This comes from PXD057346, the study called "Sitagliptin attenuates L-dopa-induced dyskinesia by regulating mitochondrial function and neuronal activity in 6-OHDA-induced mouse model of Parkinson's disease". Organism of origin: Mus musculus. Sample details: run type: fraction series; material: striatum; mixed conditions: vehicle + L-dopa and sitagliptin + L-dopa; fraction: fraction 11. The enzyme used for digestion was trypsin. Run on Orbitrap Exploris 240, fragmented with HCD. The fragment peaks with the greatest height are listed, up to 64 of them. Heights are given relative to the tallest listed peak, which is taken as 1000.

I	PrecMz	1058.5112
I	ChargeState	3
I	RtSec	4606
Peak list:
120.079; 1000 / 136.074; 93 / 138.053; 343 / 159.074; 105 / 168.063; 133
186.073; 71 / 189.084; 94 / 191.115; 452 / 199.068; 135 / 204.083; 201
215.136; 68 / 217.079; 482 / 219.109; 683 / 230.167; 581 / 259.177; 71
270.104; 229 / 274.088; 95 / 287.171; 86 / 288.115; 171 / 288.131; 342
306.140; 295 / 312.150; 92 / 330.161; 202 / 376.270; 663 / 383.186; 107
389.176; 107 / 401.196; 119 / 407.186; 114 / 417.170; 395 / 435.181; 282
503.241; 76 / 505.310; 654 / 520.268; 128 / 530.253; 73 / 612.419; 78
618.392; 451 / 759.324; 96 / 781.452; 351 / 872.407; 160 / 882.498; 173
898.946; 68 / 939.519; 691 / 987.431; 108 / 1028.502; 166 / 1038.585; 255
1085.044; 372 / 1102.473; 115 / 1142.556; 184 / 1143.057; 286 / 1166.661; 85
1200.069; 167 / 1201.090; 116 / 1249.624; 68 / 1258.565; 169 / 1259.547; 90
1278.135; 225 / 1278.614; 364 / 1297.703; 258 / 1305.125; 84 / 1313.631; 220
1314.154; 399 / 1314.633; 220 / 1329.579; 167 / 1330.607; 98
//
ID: FASEIAGVDDLGTTGRGNDMQVGTYIEK(tmt) - firm
Chemical formula: C133[13C]4H218N35[15N]O48S
Monoisotopic mass: 3172.5549 Da
Backbone bonds with an ion: 16 of 27
Species: Mus musculus
Observed mass: 3172.512 Da
Order not fixed by the main ion series: F1-A2, A6-V8, G12-T14, G15-Q21
Fragment annotation: imm(F) at 120.079, imm(Y) at 136.074, int(AS) at 159.074, int(SE-CO) at 189.084, a2 at 191.115, int(SE-H2O) at 199.068, int(SE) at 217.079, b2 at 219.109, whole tag at 230.167, int(ASE-H2O) at 270.104, int(ASE) at 288.115, b3-H2O at 288.131, b3 at 306.140, int(SEI-H2O) at 312.150, int(SEI) at 330.161, y1 at 376.270, int(ASEI) at 401.196, a4 at 407.186, b4-H2O at 417.170, b4 at 435.181, y2 at 505.310, b5-H2O at 530.253, y3 at 618.392, y4 at 781.452, b9-H2O at 872.407, y5 at 882.498, y14²⁺ at 898.946, y6 at 939.519, b10-H2O at 987.431, y17²⁺ at 1028.502, y7 at 1038.585, y18²⁺ at 1085.044, y19²⁺ at 1142.556, y19²⁺ isotope at 1143.057, y20²⁺ at 1200.069, b13-H2O at 1258.565, y23-NH3²⁺ at 1305.125, y23²⁺ at 1313.631